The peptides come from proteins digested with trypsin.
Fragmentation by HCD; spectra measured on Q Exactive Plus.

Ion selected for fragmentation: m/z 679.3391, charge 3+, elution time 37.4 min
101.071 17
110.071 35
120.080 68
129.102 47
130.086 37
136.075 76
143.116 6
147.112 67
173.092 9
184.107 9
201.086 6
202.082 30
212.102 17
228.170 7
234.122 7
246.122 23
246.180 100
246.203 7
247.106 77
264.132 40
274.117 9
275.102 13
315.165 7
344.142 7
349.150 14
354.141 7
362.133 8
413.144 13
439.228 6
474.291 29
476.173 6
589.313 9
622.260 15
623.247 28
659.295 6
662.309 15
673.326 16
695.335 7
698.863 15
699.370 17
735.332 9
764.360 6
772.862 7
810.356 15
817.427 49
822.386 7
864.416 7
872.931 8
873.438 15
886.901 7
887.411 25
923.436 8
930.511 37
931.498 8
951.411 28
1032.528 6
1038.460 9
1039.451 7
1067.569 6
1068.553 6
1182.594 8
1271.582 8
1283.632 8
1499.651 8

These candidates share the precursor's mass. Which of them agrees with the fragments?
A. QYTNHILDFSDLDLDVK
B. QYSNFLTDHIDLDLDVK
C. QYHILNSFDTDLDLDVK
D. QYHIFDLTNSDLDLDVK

Best fit: B

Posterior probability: 99%
Annotated peaks: y1 = 147.112; y2 = 246.180; y4 = 474.291; y5 = 589.313; y7 = 817.427; y8 = 930.511; y9 = 1067.569; y10 = 1182.594; y11 = 1283.632; y12^2+ = 698.863; y15^2+ = 872.931; y1-H2O = 129.102; y1-NH3 = 130.086; y2-H2O = 228.170; y15-NH3^2+ = 864.416; b2-H2O = 274.117; b2-NH3 = 275.102; b3-NH3 = 362.133; b4-NH3 = 476.173; b5-H2O = 622.260; b5-NH3 = 623.247; b6-H2O = 735.332; b8-H2O = 951.411; b11-NH3^2+ = 659.295; b13-H2O^2+ = 772.862; b15-H2O^2+ = 886.901; b15-NH3^2+ = 887.411; a1 = 101.071; a2 = 264.132; prec-H2O^3+ = 673.326; internal-SN = 202.082; internal-DLD = 344.142; internal-SNF = 349.150; internal-TDH = 354.141; imm(H) = 110.071; imm(F) = 120.080; imm(Y) = 136.075; y12^2+ iso1 = 699.370; y15^2+ iso1 = 873.438